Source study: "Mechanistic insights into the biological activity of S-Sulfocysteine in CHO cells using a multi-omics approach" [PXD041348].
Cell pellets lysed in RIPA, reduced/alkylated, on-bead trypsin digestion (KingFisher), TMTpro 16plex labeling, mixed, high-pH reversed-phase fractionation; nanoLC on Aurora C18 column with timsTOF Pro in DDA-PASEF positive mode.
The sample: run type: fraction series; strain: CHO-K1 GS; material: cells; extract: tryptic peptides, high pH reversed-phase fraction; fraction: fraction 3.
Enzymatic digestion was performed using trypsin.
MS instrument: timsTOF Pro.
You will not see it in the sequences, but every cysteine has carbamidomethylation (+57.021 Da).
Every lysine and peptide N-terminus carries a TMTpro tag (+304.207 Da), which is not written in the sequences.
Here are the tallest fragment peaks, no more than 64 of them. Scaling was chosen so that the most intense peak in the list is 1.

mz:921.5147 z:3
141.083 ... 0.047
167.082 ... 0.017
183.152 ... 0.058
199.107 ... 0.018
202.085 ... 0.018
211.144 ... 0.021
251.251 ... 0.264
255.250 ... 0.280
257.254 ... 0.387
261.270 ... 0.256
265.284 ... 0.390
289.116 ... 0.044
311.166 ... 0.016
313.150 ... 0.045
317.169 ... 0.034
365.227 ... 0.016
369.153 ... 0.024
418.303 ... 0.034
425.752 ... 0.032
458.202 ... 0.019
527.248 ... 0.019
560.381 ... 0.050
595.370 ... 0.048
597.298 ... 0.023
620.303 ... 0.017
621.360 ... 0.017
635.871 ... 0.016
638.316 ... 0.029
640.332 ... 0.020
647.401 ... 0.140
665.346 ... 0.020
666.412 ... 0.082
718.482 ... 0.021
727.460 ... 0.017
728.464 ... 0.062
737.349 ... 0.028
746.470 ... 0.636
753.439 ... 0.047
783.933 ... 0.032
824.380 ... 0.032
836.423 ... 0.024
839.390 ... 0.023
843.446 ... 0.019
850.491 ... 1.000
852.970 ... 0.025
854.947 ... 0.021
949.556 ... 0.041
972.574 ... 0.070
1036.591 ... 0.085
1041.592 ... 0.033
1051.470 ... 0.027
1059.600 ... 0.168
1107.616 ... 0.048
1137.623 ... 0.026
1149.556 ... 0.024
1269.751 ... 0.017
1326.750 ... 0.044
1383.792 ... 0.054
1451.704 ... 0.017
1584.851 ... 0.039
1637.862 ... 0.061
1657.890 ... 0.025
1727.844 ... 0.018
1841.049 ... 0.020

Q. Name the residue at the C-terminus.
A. K = lysine.

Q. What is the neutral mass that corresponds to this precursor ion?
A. Taking the proton mass 1.00728 off the m/z and then multiplying by 3 gives 2761.522 Da.

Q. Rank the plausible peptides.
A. LAASVPESPLGGSGGAASVPSAGSK (prob. 0.99)

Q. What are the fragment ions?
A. y3 = 595.370, y4 = 666.412, y5 = 753.439, y6 = 850.491, y6(2+) = 425.752, y7 = 949.556, y8 = 1036.591, y9 = 1107.616, b1 = 418.303, b3 = 560.381, b4 = 647.401, b5 = 746.470, b7 = 972.574, b8 = 1059.600, b10 = 1269.751, b11 = 1326.750, b12 = 1383.792, b15 = 1584.851, y17-H2O(2+) = 843.446, b5-H2O = 728.464, b8-H2O = 1041.592, b16-H2O = 1637.862, internal-PL = 211.144, internal-PSAG = 313.150

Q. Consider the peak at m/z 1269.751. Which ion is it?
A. It is b10 at m/z 1269.751: the first 10 residues (LAASVPESPL), charge 1+.

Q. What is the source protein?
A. Inner nuclear membrane protein Man1 (Lemd3, A0A9J7F616), residues 125 to 149 (shared; other genes: 2).